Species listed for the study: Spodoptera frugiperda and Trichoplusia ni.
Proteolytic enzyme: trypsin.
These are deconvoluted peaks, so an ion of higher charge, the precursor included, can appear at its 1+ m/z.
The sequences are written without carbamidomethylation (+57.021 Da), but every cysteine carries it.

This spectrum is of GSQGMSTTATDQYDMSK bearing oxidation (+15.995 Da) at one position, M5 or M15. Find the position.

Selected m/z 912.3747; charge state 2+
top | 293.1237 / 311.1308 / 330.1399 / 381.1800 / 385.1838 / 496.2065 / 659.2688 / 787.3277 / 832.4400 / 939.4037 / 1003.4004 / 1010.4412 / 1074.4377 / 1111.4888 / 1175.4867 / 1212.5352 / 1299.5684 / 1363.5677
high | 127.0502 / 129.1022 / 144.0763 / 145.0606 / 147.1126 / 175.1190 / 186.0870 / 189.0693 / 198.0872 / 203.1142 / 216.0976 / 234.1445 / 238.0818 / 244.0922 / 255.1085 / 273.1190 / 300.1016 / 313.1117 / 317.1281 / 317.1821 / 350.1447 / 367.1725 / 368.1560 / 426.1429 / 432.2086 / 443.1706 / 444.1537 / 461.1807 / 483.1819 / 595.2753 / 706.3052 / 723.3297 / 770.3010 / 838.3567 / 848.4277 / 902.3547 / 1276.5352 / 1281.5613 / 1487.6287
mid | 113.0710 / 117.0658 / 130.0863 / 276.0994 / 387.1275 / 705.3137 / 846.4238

Modification site M15, peptide GSQGMSTTATDQYDM[+15.9949]SK. There is a fit between y3 at 381.1800, y4 at 496.2065 and y8 at 1003.4004 and M15, and none between y3 at 381.1800, y4 at 496.2065 and y8 at 1003.4004 and M5.

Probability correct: 99%
Ion assignments:
y1	147.1126
y2	234.1445
y3	381.1800
y4	496.2065
y5	659.2688
y6	787.3277
y7	902.3547
y8	1003.4004
y9	1074.4377
y10	1175.4867
y11	1276.5352
y12	1363.5677
b2	145.0606
b3	273.1190
b4	330.1399
b5	461.1807
y1-H2O	129.1022
y1-NH3	130.0863
y3-CH4SO	317.1821
y4-CH4SO	432.2086
y5-CH4SO	595.2753
y6-CH4SO	723.3297
y6-NH3	770.3010
y7-CH4SO	838.3567
y8-CH4SO	939.4037
y9-CH4SO	1010.4412
y10-CH4SO	1111.4888
y11-CH4SO	1212.5352
y12-CH4SO	1299.5684
y14-CH4SO	1487.6287
b2-H2O	127.0502
b3-H2O	255.1085
b4-NH3	313.1117
b5-H2O	443.1706
b5-NH3	444.1537
a2	117.0658
int(QG)	186.0870
int(GM)	189.0693
int(SQ-H2O)	198.0872
int(SQ)	216.0976
int(DQ)	244.0922
int(GMS)	276.0994
int(QGM)	317.1281